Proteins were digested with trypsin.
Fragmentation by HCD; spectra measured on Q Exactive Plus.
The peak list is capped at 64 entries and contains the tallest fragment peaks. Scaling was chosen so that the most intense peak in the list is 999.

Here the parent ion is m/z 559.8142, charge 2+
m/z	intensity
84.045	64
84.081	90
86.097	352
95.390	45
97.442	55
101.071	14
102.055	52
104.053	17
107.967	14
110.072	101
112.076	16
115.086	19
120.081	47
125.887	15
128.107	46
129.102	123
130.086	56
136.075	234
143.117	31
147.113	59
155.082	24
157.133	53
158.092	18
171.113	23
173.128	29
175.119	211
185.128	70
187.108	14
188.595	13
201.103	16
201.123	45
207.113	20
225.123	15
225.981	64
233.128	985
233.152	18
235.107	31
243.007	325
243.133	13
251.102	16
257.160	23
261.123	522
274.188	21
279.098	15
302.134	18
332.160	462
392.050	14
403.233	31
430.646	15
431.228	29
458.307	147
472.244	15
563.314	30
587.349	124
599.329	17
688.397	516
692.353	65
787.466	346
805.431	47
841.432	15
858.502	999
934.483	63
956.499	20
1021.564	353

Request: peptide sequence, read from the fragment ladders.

Precursor: m/z 559.8142; charge: 2+; neutral mass: 1117.614 Da.

Series: y; read from: C-terminus; start: water plus a proton (19.018):
y1 175.119: +156.101 = R
y2 274.188: +99.069 = V
y4 458.307: +184.119 = maybe A + L/I; order not shown
y5 587.349: +129.042 = E
y6 688.397: +101.048 = T
y7 787.466: +99.069 = V
y8 858.502: +71.036 = A
y9 1021.564: +163.062 = Y
The whole peptide (MH+) lies 97.06 above the last y ion, matching P

b ions: N-terminus first, starting mass one proton (1.007):
b2 261.123: +260.116 = maybe L/I + M(+15.99), or P + Y; order not shown
b3 332.160: +71.037 = A
b4 431.228: +99.068 = V

These steps get as far as PYAVTE[gap 184.119]VR, leaving the gaps open.

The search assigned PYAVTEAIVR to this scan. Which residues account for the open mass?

The gap of 184.119 is AI, calculated 184.121.
Whole peptide: calculated 1117.613 Da, measured 1117.614.

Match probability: 0.99
Marked peaks:
* 84.05 = imm. E-18
* 86.10 = imm. L/I
* 102.06 = imm. E
* 136.08 = imm. Y
* 143.12 = int. AV-28
* 157.13 = int. AI-28
* 158.09 = y1-17
* 171.11 = int. AV
* 173.13 = int. VT-28
* 175.12 = y1
* 185.13 = int. AI
* 201.12 = int. VT
* 207.11 = int. YA-28
* 233.13 = a2
* 235.11 = int. YA
* 257.16 = y2-17
* 261.12 = b2
* 274.19 = y2
* 302.13 = int. TEA
* 332.16 = b3
* 403.23 = a4
* 431.23 = b4
* 458.31 = y4
* 587.35 = y5
* 688.40 = y6
* 787.47 = y7
* 858.50 = y8
* 1021.56 = y9